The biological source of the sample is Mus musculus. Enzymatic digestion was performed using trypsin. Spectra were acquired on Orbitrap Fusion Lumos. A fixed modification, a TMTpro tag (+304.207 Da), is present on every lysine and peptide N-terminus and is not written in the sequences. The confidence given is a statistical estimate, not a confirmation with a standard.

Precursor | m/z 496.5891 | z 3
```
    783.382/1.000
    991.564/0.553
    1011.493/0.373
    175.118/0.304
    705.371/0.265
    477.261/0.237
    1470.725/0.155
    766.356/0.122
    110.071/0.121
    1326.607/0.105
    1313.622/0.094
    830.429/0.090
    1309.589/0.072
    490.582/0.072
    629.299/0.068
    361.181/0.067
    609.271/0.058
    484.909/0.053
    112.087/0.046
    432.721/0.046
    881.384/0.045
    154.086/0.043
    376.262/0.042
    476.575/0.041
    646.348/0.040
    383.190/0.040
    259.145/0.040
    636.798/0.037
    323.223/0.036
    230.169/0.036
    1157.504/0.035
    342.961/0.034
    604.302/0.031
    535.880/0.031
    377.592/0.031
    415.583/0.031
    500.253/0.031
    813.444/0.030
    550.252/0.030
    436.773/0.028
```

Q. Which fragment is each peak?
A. immonium H (110.071); immonium R-NH3 (112.087); y1+ (175.118); y4++ (259.145); y3+ (361.181); y6-H2O++ (383.190); b2+ (477.261); precursor-H2O+++ (490.582); y4-NH3+ (500.253); y5-NH3+ (629.299); b4+ (705.371); y6-NH3+ (766.356); y6+ (783.382); y7-NH3+ (881.384); y8+ (1011.493)

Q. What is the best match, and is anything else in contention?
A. GDIN[Deamidated]HERGER
Confidence in the match: near certain

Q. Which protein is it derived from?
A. Sodium/potassium-transporting ATPase subunit beta-1 (Atp1b1, P14094), residues 137 to 146.